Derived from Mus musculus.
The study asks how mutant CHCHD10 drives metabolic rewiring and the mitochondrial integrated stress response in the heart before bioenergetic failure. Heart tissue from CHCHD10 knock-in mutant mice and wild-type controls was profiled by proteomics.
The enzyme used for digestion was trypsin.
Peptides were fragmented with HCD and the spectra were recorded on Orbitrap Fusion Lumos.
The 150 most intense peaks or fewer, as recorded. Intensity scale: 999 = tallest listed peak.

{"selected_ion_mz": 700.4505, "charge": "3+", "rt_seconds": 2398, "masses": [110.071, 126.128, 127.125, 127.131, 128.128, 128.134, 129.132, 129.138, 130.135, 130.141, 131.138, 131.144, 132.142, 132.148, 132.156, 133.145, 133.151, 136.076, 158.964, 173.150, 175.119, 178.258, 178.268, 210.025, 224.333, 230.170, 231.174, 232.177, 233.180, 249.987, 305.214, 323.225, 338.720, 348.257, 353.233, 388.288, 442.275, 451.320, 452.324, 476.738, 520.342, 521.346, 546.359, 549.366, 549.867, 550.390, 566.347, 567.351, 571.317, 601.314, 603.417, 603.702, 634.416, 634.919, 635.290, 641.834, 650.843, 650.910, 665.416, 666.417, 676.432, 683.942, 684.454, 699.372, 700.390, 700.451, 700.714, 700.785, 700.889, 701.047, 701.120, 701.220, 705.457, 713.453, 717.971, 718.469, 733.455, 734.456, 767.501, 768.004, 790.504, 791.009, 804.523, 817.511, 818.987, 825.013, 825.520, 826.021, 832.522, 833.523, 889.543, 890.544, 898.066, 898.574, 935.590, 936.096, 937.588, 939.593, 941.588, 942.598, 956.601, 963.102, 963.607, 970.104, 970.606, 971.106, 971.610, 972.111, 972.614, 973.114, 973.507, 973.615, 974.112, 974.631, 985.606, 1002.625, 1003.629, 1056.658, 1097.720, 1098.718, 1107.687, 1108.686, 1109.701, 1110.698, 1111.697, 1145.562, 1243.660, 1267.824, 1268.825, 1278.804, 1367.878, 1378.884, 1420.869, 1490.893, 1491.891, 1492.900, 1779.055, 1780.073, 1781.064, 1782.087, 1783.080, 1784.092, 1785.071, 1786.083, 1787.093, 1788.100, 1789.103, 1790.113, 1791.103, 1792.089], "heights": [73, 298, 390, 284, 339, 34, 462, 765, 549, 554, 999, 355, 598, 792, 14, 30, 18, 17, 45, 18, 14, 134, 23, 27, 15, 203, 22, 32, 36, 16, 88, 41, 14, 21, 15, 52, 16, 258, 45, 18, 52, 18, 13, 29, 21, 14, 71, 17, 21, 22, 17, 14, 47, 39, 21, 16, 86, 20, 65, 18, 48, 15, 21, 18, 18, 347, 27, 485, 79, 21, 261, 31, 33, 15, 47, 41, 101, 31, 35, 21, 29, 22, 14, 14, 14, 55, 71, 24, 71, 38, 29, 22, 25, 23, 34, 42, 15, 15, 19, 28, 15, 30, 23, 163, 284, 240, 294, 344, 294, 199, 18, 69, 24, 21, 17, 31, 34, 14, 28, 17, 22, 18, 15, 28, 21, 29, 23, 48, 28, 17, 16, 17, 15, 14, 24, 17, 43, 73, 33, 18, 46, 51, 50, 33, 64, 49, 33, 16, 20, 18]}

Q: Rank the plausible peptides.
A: SK[+304.2071]GGVVGIK[+304.2071]VDK[+304.2071] (confidence 99%)

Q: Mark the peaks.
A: {"126.128": "reporter ion", "127.125": "reporter ion", "127.131": "reporter ion", "128.128": "reporter ion", "128.134": "reporter ion", "129.132": "reporter ion", "129.138": "reporter ion", "130.135": "reporter ion", "130.141": "reporter ion", "131.138": "reporter ion", "131.144": "reporter ion", "132.142": "reporter ion", "132.148": "reporter ion", "133.145": "reporter ion", "133.151": "reporter ion", "305.214": "tag ion", "451.320": "y(1)", "452.324": "y(1) isotope", "520.342": "b(2)", "521.346": "b(2) isotope", "549.366": "y(4)^2+", "549.867": "y(4)^2+ isotope", "566.347": "y(2)", "567.351": "y(2) isotope", "603.417": "int GIK[+304.2071]", "634.416": "y(6)^2+", "634.919": "y(6)^2+ isotope", "665.416": "y(3)", "666.417": "y(3) isotope", "683.942": "y(7)^2+", "700.451": "prec^3+", "700.785": "prec^3+ isotope", "701.120": "prec^3+ 2nd isotope", "705.457": "a(5)", "717.971": "b(9)^2+", "718.469": "b(9)^2+ isotope", "733.455": "b(5)", "734.456": "b(5) isotope", "767.501": "b(10)^2+", "768.004": "b(10)^2+ isotope", "790.504": "y(10)^2+", "791.009": "y(10)^2+ isotope", "804.523": "a(6)", "825.013": "b(11)^2+", "825.520": "b(11)^2+ isotope", "826.021": "b(11)^2+ 2nd isotope", "832.522": "b(6)", "833.523": "b(6) isotope", "889.543": "b(7)", "890.544": "b(7) isotope", "974.631": "a(8)", "985.606": "b(8)-NH3", "1002.625": "b(8)", "1003.629": "b(8) isotope", "1097.720": "y(4)", "1098.718": "y(4) isotope", "1267.824": "y(6)", "1268.825": "y(6) isotope"}

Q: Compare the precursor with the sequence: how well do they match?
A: Against the calculated m/z of 700.4505, the error is +0.1 ppm.

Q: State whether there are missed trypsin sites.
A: 2 left uncut: after K2 and K9.

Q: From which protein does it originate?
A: Fructose-bisphosphate aldolase A (Aldoa, P05064), residues 100 to 111 (other genes whose proteins hold it: 2).

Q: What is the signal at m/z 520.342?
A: The peak at m/z 520.342 is assigned to b(2), which represents the first 2 residues (SK), charge 1+.